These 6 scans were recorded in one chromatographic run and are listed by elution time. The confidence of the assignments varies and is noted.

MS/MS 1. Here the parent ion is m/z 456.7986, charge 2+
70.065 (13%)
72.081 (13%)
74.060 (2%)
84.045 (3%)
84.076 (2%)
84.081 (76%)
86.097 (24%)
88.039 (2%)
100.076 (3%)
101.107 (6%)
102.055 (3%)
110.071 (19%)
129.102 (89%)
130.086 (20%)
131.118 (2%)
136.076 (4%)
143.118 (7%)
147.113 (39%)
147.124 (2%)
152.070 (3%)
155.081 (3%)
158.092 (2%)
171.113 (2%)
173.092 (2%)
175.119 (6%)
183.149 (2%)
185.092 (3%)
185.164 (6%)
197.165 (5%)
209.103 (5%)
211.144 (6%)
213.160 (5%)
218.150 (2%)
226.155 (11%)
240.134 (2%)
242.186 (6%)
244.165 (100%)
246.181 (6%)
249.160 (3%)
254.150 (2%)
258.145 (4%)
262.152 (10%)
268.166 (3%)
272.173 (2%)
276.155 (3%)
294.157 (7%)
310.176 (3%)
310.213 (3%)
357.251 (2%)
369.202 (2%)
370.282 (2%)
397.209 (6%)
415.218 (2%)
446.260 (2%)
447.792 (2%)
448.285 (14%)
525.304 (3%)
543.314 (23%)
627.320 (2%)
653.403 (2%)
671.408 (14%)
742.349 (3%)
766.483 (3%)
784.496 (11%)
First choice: KLKPGLEK (prob. 0.99)
Fragment assignments: 129.102: y1-18 | 84.081: K-17 immonium | 147.113: y1 | 86.097: L/I immonium | 543.314: y5 | 130.086: y1-17 | 448.285: p-17^2 | 671.408: y6 | 70.065: P immonium | 784.496: y7 | 101.107: a1 | 242.186: b2 | 397.209: PGLE internal | 258.145: y2-18 | 310.213: b6-18^2 | 525.304: y5-18 | 766.483: b7 | 102.055: E immonium | 84.045: E-18 immonium | 276.155: y2 | 268.166: PGL internal | 370.282: b3 | 653.403: y6-18 | 447.792: p-18^2 | 446.260: y4

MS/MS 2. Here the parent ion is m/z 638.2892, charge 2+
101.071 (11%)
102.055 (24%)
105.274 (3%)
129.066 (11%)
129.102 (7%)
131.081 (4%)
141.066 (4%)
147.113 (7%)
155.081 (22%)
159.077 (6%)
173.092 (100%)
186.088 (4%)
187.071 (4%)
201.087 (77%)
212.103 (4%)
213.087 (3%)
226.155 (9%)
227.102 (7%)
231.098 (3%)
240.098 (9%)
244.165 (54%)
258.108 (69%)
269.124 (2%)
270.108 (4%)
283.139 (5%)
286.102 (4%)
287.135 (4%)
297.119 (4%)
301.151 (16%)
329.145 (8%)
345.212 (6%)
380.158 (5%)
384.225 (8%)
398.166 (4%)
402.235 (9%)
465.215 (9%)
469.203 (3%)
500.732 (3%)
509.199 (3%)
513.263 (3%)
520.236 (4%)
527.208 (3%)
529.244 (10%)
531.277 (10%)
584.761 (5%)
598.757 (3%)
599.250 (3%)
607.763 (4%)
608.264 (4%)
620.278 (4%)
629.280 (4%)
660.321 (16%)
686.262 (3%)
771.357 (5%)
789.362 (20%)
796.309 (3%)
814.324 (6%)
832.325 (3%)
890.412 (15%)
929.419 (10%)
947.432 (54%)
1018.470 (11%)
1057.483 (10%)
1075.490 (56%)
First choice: AEGAGTEEEGTPK (prob. 0.99)
Fragment assignments: 173.092: a2 | 201.087: b2 | 258.108: b3 | 1075.490: y11 | 244.165: y2 | 947.432: y9 | 102.055: E immonium | 789.362: y7 | 301.151: a4 | 660.321: y6 | 890.412: y8 | 129.066: GA internal | 101.071: GA-28 internal | 1018.470: y10 | 929.419: y9-18 | 529.244: y11-18^2 | 531.277: y5 | 1057.483: y11-18 | 465.215: y9-18^2 | 226.155: y2-18 | 402.235: y4 | 240.098: b3-18 | 384.225: y4-18 | 329.145: b4 | 129.102: y1-18 | 147.113: y1 | 159.077: GT internal | 345.212: y3 | 771.357: y7-18 | 187.071: EG internal | 186.088: GAG internal | 287.135: GAGT internal | 141.066: GT-18 internal | 131.081: GT-28 internal | 629.280: p-18^2 | 513.263: y5-18 | 213.087: TE-18 internal | 500.732: y10-18^2 | 469.203: b6-18 | 231.098: TE internal

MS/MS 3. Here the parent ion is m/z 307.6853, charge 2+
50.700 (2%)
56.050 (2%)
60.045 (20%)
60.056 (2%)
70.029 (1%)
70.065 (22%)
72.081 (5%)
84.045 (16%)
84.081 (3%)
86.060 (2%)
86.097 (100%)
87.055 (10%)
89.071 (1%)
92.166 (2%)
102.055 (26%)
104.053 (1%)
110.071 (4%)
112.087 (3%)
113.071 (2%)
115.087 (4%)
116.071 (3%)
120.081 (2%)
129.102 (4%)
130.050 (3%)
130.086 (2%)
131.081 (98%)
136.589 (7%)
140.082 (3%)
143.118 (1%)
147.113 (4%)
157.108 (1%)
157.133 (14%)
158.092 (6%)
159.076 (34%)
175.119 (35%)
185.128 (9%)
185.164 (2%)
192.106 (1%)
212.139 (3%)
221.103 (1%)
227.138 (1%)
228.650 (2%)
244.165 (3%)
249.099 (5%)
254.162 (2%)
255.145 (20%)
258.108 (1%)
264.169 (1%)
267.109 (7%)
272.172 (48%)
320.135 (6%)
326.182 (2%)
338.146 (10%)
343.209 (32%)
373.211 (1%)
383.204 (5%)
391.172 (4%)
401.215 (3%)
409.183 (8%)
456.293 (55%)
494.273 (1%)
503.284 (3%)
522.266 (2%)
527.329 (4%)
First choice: no reliable match

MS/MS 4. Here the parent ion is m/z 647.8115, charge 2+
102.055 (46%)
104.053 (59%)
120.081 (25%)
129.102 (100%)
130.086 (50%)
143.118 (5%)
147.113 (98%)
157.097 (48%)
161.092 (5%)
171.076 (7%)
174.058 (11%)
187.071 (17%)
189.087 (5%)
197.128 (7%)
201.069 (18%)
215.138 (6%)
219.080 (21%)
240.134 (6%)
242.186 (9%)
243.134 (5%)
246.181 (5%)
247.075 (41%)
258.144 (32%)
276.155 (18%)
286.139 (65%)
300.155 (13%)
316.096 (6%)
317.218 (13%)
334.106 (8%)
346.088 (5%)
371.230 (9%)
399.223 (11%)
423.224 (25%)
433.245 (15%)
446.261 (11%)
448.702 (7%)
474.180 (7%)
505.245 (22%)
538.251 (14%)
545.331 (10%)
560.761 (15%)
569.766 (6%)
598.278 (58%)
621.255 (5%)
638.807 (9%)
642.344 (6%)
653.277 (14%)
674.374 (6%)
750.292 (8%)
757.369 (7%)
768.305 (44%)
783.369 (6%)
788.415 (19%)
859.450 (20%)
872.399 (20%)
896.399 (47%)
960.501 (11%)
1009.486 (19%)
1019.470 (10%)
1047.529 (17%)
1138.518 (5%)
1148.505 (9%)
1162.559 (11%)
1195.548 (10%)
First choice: VGELKDDDFEK (prob. 0.99)
Fragment assignments: 129.102: a2 | 147.113: y1 | 286.139: b3 | 598.278: y10^2 | 130.086: y1-17 | 157.097: b2 | 896.399: y7 | 102.055: E immonium | 768.305: y6 | 258.144: a3 | 120.081: F immonium | 423.224: y3 | 505.245: y8^2 | 872.399: b8 | 1009.486: y8 | 276.155: y2 | 187.071: GE internal | 560.761: y9-18^2 | 538.251: y4 | 653.277: y5 | 300.155: GEL internal | 399.223: b4 | 1019.470: b9 | 1195.548: y10 | 1148.505: b10 | 242.186: LK internal | 638.807: p-18^2 | 371.230: a4 | 750.292: y6-18 | 448.702: y7^2 | 474.180: KDDD internal | 757.369: b7 | 569.766: y9^2 | 215.138: EL-28 internal | 642.344: b6 | 346.088: DDD internal | 1138.518: y9 | 243.134: EL internal

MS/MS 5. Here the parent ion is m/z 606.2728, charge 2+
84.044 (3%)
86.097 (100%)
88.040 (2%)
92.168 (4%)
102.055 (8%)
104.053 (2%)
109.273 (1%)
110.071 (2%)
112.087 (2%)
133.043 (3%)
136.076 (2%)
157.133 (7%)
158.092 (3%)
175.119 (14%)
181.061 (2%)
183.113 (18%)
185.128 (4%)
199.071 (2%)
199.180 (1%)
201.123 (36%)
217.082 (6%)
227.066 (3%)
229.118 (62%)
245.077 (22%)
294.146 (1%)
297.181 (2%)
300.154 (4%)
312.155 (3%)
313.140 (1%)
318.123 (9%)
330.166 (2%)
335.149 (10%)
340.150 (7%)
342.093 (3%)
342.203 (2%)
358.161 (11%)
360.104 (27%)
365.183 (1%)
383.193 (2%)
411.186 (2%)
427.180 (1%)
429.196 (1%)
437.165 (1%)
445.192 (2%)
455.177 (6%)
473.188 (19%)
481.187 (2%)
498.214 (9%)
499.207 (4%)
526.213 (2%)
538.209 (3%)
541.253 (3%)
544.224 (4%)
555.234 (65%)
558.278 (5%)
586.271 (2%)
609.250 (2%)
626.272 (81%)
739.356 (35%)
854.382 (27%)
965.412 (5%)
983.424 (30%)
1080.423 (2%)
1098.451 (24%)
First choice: LDEDLAGYC(+57.02)R (prob. 0.99)
Fragment assignments: 86.097: L/I immonium | 626.272: y5 | 555.234: y4 | 229.118: b2 | 201.123: a2 | 739.356: y6 | 983.424: y8 | 854.382: y7 | 360.104: DED internal | 1098.451: y9 | 245.077: DE internal | 473.188: b4 | 175.119: y1 | 358.161: b3 | 335.149: y2 | 318.123: y2-17 | 498.214: y3 | 102.055: E immonium | 340.150: b3-18 | 157.133: LA-28 internal | 455.177: b4-18 | 217.082: DE-28 internal | 558.278: a5 | 965.412: y8-18 | 185.128: LA internal | 300.154: DLA internal | 84.044: E-18 immonium | 342.093: DED-18 internal | 538.209: y4-17 | 227.066: DE-18 internal | 133.043: C(cam) immonium | 158.092: y1-17 | 609.250: y5-17 | 445.192: a4 | 330.166: a3 | 481.187: y3-17 | 136.076: Y immonium | 88.040: D immonium | 112.087: R-17 immonium | 586.271: b5 | 429.196: EDLA internal

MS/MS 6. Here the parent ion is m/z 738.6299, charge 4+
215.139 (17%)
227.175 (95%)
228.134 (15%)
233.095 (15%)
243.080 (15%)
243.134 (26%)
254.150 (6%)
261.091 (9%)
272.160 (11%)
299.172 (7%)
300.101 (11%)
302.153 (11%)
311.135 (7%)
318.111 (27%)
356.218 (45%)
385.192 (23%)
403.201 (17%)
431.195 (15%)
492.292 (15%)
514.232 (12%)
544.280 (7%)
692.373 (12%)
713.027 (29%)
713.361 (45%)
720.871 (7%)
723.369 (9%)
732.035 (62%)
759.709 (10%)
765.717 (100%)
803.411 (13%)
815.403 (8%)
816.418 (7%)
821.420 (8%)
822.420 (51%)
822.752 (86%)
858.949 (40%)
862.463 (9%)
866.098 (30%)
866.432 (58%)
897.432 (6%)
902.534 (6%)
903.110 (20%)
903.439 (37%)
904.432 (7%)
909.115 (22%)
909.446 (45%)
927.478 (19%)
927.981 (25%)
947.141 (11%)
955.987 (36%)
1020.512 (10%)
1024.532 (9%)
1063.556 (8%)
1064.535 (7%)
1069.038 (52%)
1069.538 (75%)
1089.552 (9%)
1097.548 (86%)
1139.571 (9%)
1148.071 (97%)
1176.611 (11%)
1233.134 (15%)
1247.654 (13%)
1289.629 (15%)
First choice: ILEMGITGPEGHALSRPEELEAEAVFR (prob. 0.99)
Fragment assignments: 765.717: y21^3 | 1148.071: y21^2 | 227.175: b2 | 822.752: y23^3+i | 1097.548: y20^2 | 1069.538: y19^2+i | 732.035: y20^3 | 866.432: y24^3+i | 1069.038: y19^2 | 822.420: y23^3 | 356.218: b3 | 713.361: y19^3+i | 909.446: y25^3+i | 858.949: y15^2 | 955.987: y17^2 | 866.098: y24^3 | 713.027: y19^3 | 318.111: EMG internal | 243.134: LE internal | 927.981: y16^2+i | 909.115: y25^3 | 927.478: y16^2 | 403.201: MGIT internal | 215.139: IT internal | 1233.134: y23^2 | 1289.629: y11 | 492.292: y4 | 431.195: LEMG internal | 243.080: EM-18 internal | 233.095: EM-28 internal | 803.411: y22^3 | 692.373: y6 | 272.160: GIT internal | 302.153: MGI internal | 300.101: EMG-18 internal | 1020.512: y18^2 | 261.091: EM internal | 723.369: y12^2 | 821.420: y7 | 544.280: b5 | 254.150: GIT-18 internal

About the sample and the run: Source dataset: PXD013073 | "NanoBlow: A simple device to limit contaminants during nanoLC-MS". Organism of origin: Mus musculus. Recorded for this sample: material: brain tryptic digest; dose: 500 ng peptide injected. Proteins were proteolysed with trypsin. Spectra from Q Exactive, fragmentation method HCD.